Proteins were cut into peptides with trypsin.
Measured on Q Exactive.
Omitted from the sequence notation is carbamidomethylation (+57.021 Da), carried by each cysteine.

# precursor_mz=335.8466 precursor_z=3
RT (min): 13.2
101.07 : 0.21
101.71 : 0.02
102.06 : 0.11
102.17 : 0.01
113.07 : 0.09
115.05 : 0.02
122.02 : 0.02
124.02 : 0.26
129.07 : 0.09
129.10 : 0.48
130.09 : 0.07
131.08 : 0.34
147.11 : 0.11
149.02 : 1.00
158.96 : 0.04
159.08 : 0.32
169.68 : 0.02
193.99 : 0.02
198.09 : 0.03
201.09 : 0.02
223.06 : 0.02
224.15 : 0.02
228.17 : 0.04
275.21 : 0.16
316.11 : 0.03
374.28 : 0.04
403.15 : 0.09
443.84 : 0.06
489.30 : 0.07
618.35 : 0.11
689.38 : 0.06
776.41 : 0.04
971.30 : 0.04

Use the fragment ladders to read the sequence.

Precursor at m/z 335.8466 and 3+, hence neutral mass 1004.518 Da.

The y series is read from the C-terminus and starts from water plus a proton (19.018):
y1 147.11: +128.09 = K
y2 275.21: +128.10 = K
y3 374.28: +99.07 = V
y4 489.30: +115.02 = D
y5 618.35: +129.05 = E
y6 689.38: +71.03 = A
y7 776.41: +87.03 = S
Taking the last y ion from MH+ leaves 229.12 = maybe Q + T; order not shown

Putting the steps together: <229.12>SAEDVKK. This is not a full sequence.

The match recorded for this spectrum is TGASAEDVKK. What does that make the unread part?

TGA weighs 229.106, for the gap of 229.12.
Calculated mass 1004.514 Da; observed 1004.518 Da.

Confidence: high
Annotated peaks: immonium E 102.06; y(1)-H2O 129.10; y(1)-NH3 130.09; a(2) 131.08; y(1) 147.11; b(2) 159.08; y(2) 275.21; int AED 316.11; y(3) 374.28; int SAED 403.15; y(4) 489.30; y(5) 618.35; y(6) 689.38; y(7) 776.41